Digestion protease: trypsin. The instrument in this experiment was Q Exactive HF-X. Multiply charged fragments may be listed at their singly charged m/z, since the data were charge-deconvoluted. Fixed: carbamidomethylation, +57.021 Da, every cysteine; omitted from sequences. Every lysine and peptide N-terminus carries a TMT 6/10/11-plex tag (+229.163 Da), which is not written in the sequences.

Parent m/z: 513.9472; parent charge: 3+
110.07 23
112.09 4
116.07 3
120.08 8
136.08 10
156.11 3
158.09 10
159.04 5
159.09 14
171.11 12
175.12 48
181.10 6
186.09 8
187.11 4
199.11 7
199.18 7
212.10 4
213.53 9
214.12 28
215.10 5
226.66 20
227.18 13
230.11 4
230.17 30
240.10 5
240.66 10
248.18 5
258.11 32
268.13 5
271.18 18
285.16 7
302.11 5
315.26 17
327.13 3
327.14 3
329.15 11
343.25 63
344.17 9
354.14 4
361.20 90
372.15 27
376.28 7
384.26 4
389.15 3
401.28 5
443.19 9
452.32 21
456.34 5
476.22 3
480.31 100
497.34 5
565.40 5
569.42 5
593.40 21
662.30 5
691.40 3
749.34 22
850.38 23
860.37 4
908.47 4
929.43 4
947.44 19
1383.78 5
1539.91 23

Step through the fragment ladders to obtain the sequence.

The uncharged mass of the precursor at m/z 513.9472 (3+) is 1538.820 Da.

Starting from water plus a proton (19.018), the y series reads from the C-terminus:
y1 175.12: +156.10 = R
y2 361.20: +186.08 = W
y3 476.22: +115.02 = D
y4 662.30: +186.08 = W
y5 749.34: +87.04 = S
y6 850.38: +101.04 = T
y7 947.44: +97.06 = P
From the last y ion to the whole peptide (MH+): 592.39 = a stretch of undetermined residues

In the b series, reading runs from the N-terminus and begins at a proton (1.007):
b1 343.25: +342.24 = L/I with the terminal +229.16
b2 480.31: +137.06 = H
b3 593.40: +113.09 = L/I

The matched sequence, LHLPTSWDWR, has a theoretical mass of 1538.820 Da. Note that the steps do not separate L from I.

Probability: 99%
Identified fragments:
  110.07 immonium H
  112.09 immonium R-NH3
  158.09 y1-NH3
  159.09 immonium W
  171.11 PT-CO internal
  175.12 y1
  181.10 PT-H2O internal
  199.11 PT internal
  230.17 intact tag
  240.66 b2++
  302.11 WD internal
  315.26 a1
  343.25 b1
  344.17 y2-NH3
  361.20 y2
  389.15 SWD internal
  452.32 a2
  476.22 y3
  480.31 b2
  565.40 a3
  593.40 b3
  662.30 y4
  749.34 y5
  850.38 y6
  929.43 y7-H2O
  947.44 y7